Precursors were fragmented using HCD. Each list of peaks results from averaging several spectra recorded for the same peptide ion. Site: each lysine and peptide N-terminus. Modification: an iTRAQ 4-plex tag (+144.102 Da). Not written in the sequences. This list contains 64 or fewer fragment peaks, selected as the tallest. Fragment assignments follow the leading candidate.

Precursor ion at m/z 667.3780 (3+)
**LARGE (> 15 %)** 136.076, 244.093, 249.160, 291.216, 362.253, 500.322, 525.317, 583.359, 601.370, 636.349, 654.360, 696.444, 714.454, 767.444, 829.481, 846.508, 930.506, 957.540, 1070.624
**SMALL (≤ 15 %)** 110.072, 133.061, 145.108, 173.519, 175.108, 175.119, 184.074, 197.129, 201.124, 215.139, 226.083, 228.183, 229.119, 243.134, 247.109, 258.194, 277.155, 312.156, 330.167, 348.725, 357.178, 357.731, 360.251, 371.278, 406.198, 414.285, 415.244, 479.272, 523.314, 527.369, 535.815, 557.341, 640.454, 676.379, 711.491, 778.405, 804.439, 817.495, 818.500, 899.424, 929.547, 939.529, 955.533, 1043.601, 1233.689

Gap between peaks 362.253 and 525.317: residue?
The difference is 163.064, which corresponds to tyrosine (Y), residue mass 163.063.

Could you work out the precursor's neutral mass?
Evaluating 3 × (m/z − 1.00728) gives 1999.112 Da.

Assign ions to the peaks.
291.216 is y1 +K, 362.253 is y2 +A, 525.317 is y3 +Y, 654.360 is y4 +E, 767.444 is y5 +L, 930.506 is y6 +Y, 1043.601 is y7 +L, 258.194 is b1 +L, 371.278 is b2 +L, 500.322 is b3 +E, 601.370 is b4 +T, 714.454 is b5 +I, 829.481 is b6 +D, 957.540 is b7 +Q, 1070.624 is b8 +L, 1233.689 is b9 +Y, 636.349 is y4-H2O, 583.359 is b4-H2O, 696.444 is b5-H2O, 939.529 is b7-H2O, 929.547 is a7, 197.129 is internal TI-H2O, 201.124 is internal ID-CO, 215.139 is internal TI, 229.119 is internal ID, 243.134 is internal LE, 244.093 is internal DQ, 249.160 is internal LY-CO, 277.155 is internal LY, 312.156 is internal TID-H2O, 330.167 is internal TID, 357.178 is internal IDQ, 406.198 is internal YLE, 136.076 is imm Y, 145.108 is whole tag

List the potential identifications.
LLETIDQLYLEYAK [99%]

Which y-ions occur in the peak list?
y1, y2, y3, y4, y5, y6 and y7.